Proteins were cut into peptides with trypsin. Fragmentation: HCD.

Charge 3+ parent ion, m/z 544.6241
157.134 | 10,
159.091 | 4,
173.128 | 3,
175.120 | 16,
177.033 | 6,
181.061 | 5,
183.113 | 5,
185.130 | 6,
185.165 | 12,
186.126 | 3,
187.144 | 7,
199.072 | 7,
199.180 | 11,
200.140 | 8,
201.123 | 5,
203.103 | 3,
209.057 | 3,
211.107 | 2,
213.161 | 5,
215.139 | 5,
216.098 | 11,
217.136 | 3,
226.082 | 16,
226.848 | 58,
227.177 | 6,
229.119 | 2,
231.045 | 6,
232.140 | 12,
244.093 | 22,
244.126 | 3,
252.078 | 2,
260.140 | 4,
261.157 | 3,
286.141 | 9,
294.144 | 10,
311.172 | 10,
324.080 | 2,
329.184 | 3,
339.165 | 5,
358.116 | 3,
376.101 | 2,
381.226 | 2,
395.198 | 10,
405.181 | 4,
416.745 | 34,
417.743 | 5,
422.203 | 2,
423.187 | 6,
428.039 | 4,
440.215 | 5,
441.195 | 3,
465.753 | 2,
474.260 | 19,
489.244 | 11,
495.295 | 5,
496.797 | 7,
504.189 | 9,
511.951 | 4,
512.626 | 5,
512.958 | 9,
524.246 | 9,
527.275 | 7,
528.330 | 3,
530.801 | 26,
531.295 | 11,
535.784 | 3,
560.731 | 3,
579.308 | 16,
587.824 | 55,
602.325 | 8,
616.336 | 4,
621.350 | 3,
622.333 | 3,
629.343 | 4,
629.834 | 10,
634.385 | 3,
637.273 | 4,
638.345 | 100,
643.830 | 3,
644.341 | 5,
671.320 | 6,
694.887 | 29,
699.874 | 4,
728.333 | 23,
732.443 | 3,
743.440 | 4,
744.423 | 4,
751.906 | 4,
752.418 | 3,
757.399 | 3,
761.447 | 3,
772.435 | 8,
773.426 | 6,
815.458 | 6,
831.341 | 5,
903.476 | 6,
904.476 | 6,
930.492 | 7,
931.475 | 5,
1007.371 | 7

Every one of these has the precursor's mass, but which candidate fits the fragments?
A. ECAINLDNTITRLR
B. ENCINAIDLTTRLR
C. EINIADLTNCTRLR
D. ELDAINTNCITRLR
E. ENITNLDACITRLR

E.

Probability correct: 99%
Marked peaks: y1 (175.120) | y6 (761.447) | y6++ (381.226) | y7++ (416.745) | y8++ (474.260) | y9++ (530.801) | y10++ (587.824) | y11++ (638.345) | y12++ (694.887) | y13++ (751.906) | b2 (244.093) | y4-NH3 (528.330) | y6-H2O (743.440) | y6-NH3 (744.423) | y7-NH3 (815.458) | y8-NH3 (930.492) | y10-NH3++ (579.308) | y11-H2O++ (629.343) | y11-NH3++ (629.834) | b2-H2O (226.082) | b3-H2O (339.165) | b4-H2O (440.215) | b4-NH3 (441.195) | a2 (216.098) | a3 (329.184) | IT-CO internal (187.144) | LD-CO internal (201.123) | IT internal (215.139) | LD internal (229.119)